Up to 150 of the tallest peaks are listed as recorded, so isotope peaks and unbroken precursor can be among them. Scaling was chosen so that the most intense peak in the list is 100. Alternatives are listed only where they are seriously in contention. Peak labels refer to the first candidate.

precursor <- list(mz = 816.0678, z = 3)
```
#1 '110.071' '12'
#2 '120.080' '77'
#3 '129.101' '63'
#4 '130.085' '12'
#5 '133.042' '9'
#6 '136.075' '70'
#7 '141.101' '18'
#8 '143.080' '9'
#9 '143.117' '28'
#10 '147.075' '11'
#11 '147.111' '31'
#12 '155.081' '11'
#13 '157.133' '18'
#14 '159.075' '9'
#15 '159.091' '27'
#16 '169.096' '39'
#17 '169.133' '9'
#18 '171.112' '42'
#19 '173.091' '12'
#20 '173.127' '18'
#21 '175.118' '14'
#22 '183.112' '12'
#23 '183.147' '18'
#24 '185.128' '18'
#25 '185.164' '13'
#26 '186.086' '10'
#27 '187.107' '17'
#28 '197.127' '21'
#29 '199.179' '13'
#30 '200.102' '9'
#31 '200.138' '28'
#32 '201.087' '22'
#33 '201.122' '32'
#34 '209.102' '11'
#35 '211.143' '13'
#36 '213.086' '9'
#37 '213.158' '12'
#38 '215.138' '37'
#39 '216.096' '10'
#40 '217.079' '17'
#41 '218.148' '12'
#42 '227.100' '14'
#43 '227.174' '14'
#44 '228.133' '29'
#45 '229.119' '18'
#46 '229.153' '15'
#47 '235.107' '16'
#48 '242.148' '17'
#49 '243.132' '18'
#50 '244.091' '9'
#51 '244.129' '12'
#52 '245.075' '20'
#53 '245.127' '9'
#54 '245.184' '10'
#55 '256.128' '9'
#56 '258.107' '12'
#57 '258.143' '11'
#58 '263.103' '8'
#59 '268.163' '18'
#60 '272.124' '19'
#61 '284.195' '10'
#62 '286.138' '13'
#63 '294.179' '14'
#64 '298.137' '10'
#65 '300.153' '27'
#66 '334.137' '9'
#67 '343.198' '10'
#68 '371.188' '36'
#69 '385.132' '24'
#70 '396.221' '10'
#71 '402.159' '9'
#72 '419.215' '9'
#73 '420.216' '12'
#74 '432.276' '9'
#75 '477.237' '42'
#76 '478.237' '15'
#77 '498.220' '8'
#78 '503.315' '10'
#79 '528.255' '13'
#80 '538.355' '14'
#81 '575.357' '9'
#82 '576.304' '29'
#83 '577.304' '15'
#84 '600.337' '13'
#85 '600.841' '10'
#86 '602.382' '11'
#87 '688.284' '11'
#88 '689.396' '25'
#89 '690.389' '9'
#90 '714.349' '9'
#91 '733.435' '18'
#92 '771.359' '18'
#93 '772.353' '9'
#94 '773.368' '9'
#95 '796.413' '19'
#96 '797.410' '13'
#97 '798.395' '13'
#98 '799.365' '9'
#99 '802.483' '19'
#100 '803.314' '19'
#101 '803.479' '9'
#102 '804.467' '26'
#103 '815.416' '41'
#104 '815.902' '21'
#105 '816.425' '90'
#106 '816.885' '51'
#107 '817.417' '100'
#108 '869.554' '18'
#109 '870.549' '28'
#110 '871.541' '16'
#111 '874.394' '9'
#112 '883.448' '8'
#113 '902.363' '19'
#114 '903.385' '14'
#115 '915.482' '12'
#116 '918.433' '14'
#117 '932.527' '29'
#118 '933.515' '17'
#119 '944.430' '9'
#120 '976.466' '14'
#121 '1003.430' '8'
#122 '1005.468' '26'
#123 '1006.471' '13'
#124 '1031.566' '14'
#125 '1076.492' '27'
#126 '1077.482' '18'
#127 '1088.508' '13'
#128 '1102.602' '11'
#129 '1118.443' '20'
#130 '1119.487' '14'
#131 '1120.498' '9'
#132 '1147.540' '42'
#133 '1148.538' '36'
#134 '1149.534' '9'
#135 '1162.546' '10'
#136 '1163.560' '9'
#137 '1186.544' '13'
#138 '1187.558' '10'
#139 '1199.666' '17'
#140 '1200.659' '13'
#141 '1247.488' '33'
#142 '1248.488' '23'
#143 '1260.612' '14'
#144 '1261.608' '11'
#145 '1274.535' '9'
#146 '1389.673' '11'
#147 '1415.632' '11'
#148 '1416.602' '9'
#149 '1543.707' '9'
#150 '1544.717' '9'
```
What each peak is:
147.111: y1
218.148: y2
432.276: y4
503.315: y5
602.382: y6
733.435: y7
804.467: y8
932.527: y9
1031.566: y10
1102.602: y11
1199.666: y12
600.337: y12++
209.102: b2
528.255: b5
688.284: b6
803.314: b7
402.159: b7++
902.363: b8
1003.430: b9
1118.443: b10
1247.488: b11
129.101: y1-H2O
130.085: y1-NH3
200.138: y2-H2O
201.122: y2-NH3
915.482: y9-NH3
268.163: internal-PAV
298.137: internal-EPA
396.221: internal-PAVQ
110.071: immonium H
133.042: immonium C(cam)
136.075: immonium Y
600.841: y12++ 13C
1248.488: b11 13C
Proposed peptide: AHGYVC(+57.02)DVTDEPAVQAMVATIAK
Probability: 99%
Elemental formula: C105H168N28O35S2; Precursor error: +6.0 ppm; Bonds covered: 18 of 22; Measured neutral mass: 2445.182 Da; Order not shown by the fragments: A1-H2, G3-V5, T20-I21

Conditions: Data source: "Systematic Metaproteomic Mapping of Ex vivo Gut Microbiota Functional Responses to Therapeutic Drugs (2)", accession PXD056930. Protease: trypsin. Recorded with HCD fragmentation (instrument: Orbitrap Exploris 480).